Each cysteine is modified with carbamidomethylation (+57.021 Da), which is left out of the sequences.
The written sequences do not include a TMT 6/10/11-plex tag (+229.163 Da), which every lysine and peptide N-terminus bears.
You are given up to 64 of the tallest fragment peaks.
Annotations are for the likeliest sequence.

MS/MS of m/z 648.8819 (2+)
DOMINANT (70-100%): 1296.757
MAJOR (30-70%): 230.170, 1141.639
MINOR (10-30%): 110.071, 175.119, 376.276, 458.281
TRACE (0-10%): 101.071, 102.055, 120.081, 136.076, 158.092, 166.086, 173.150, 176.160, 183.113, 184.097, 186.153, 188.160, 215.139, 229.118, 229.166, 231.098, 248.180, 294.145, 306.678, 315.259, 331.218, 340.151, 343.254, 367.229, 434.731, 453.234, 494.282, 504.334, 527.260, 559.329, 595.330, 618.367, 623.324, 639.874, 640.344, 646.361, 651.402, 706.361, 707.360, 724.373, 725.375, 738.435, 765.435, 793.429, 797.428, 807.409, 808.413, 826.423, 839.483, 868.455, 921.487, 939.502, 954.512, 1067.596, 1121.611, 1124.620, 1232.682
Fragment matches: 376.276 = y1 +K; 504.334 = y2 +Q; 651.402 = y3 +F; 738.435 = y4 +S; 839.483 = y5 +T; 954.512 = y6 +D; 343.254 = b1 +L; 458.281 = b2 +D; 559.329 = b3 +T; 646.361 = b4 +S; 793.429 = b5 +F; 921.487 = b6 +Q; 315.259 = a1; 618.367 = a4; 765.435 = a5; 639.874 = p-H2O++; 1296.757 = p; 101.071 = immonium Q; 120.081 = immonium F; 230.170 = whole tag
Top candidate: LDTSFQK [99%]
Modifications: only the fixed ones | Elemental formula: C53[13C]8H99N11[15N]2O17 | From protein: Nesprin-2 (SYNE2, Q8WXH0) | Location: 535-541 | Neutral mass: 1295.749 Da | Stretches of unproven order: none

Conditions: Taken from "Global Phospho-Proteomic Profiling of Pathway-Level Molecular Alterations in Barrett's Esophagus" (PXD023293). Sampled organism(s): Homo sapiens. Sample details: material: esophageal biopsy; multiplexed: Barrett's esophagus, paired adjacent normal and non-Barrett's control biopsies. Proteolysis was carried out with trypsin. Spectrometer: Q Exactive HF-X. Where isotope peaks gave a fragment's charge, it was converted to its singly charged m/z.